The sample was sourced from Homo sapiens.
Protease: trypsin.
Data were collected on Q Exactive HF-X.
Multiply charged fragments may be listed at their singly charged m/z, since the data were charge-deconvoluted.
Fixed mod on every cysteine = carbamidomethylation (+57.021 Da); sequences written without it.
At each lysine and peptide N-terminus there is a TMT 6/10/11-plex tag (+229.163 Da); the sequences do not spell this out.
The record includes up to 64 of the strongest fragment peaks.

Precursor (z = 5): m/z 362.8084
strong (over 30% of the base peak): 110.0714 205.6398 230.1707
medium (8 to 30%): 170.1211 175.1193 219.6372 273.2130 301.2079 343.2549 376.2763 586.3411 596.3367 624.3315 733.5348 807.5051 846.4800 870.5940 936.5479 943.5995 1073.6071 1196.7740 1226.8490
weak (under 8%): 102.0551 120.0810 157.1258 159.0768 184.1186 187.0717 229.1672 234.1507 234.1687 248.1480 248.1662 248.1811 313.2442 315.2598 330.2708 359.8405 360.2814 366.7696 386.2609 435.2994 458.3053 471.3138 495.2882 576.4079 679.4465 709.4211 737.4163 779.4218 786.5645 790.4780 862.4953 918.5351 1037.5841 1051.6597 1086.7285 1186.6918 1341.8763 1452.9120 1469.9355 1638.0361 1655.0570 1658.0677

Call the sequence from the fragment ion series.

Since the precursor at m/z 362.8084 has charge 5+, its neutral mass is 1809.006 Da.

y ions in order from the C-terminus, measured from water plus a proton (19.018):
y1 175.1193: +156.1015 = R
y3 679.4465: +504.3272 = a gap (could be F + K(+229.16), in either order)
y4 807.5051: +128.0586 = Q
y5 936.5479: +129.0428 = E
y6 1073.6071: +137.0592 = H
y7 1186.6918: +113.0847 = L/I
Taking the last y ion from MH+ leaves 623.32 = a gap, left open

With a proton (1.007) as the starting point, the b ladder from the N-terminus reads:
b1 301.2079: +300.2006 = A with the terminal +229.16
b3 495.2882: +194.0803 = a gap (could be G + H, in either order)
b4 624.3315: +129.0433 = E
b5 737.4163: +113.0848 = L/I

Combined: A[gap 194.0803]ELHEQ[gap 504.3272]R. These steps give only the mass of each gap. Read L as L or I.

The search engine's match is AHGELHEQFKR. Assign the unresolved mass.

HG weighs 194.080, for the gap of 194.0803.
FK[TMT6plex] weighs 504.326, for the gap of 504.3272.
Total: 1809.005 Da calculated, 1809.006 Da from the precursor.

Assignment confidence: confident, 99%
Annotation: 230.1707 (cleaved tag), 110.0714 (H immonium), 624.3315 (b4), 936.5479 (y5), 1073.6071 (y6), 301.2079 (b1), 219.6372 (b2²⁺), 175.1193 (y1), 807.5051 (y4), 596.3367 (a4), 273.2130 (a1), 737.4163 (b5), 102.0551 (E immonium), 790.4780 (y4-NH3), 679.4465 (y3), 120.0810 (F immonium), 1186.6918 (y7), 248.1480 (b3²⁺), 918.5351 (y5-H2O), 709.4211 (a5), 495.2882 (b3)